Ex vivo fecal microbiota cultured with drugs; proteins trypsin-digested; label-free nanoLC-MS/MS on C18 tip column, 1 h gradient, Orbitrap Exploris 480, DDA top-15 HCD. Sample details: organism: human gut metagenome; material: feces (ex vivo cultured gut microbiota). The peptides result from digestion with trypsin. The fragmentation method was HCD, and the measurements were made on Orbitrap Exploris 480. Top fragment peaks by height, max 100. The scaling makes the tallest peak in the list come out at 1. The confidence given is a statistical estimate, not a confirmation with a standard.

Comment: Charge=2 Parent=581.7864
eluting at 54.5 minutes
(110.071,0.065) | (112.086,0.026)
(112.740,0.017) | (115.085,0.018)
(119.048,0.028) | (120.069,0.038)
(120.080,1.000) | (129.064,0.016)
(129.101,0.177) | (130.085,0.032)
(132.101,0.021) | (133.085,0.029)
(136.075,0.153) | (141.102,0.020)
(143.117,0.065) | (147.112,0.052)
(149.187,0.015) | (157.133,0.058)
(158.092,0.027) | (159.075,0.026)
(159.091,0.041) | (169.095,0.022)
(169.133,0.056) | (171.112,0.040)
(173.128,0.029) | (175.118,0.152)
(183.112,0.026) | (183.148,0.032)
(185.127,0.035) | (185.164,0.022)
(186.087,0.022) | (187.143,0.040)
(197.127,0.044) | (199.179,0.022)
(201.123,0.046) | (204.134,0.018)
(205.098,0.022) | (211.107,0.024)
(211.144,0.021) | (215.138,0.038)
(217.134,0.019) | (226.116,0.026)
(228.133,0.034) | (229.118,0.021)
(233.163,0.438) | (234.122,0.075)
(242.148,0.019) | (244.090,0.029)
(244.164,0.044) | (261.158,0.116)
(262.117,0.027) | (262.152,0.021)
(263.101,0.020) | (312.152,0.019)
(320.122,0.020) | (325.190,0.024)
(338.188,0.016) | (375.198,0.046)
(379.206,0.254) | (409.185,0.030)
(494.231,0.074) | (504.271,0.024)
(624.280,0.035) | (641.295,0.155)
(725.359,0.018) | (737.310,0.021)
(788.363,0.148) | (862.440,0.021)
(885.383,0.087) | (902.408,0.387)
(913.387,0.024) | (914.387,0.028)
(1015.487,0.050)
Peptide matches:
  FLNFFDGFR, uncertain, 50%
  FINFFDGFR, uncertain, 50%
Leucine and isoleucine cannot be told apart here.
Observed mass: 1161.558 Da
Marked peaks for the first candidate: 112.086 (R-NH3 immonium) | 120.080 (F immonium) | 158.092 (y1-NH3) | 175.118 (y1) | 228.133 (LN internal) | 233.163 (a2) | 234.122 (NF-CO internal) | 261.158 (b2) | 262.117 (NF internal) | 263.101 (FD internal) | 312.152 (y5-H2O++) | 320.122 (FDG internal) | 375.198 (b3) | 379.206 (y3) | 409.185 (NFF internal) | 494.231 (y4) | 624.280 (y5-NH3) | 641.295 (y5) | 788.363 (y6) | 885.383 (y7-NH3) | 902.408 (y7) | 1015.487 (y8)